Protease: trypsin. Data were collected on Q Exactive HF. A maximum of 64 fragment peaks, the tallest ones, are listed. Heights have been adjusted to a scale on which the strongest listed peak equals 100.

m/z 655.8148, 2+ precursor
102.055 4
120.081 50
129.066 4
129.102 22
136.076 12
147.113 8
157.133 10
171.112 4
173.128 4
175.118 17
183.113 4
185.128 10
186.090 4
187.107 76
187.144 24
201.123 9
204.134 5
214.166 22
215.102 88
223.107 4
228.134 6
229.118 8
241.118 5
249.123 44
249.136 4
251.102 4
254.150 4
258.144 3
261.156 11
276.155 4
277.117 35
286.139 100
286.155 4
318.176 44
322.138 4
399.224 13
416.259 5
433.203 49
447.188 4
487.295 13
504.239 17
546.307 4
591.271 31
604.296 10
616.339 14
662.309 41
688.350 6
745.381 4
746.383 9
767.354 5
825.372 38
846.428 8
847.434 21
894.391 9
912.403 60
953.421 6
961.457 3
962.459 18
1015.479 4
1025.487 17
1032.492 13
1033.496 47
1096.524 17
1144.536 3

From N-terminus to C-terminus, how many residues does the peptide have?
It has 14 residues.

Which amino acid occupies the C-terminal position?
Residue: lysine (K).

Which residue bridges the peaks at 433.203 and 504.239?
The step is 71.036; alanine (A) has residue mass 71.037 and matches it.

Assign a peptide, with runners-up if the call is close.
DVALSYASAN(+0.98)GGGK
Probability correct: 99%

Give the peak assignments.
147.113 is y1 +K, 204.134 is y2 +G, 261.156 is y3 +G, 318.176 is y4 +G, 433.203 is y5 +N(+0.98), 504.239 is y6 +A, 591.271 is y7 +S, 662.309 is y8 +A, 825.372 is y9 +Y, 912.403 is y10 +S, 1025.487 is y11 +L, 1096.524 is y12 +A, 215.102 is b2 +DV, 286.139 is b3 +A, 399.224 is b4 +L, 129.102 is y1-H2O, 894.391 is y10-H2O, 187.107 is a2, 258.144 is a3, 157.133 is int(AL-CO), 171.112 is int(VA), 173.128 is int(LS-CO), 183.113 is int(LS-H2O), 185.128 is int(AL), 201.123 is int(LS), 223.107 is int(SY-CO), 251.102 is int(SY), 322.138 is int(SYA), 136.076 is imm(Y)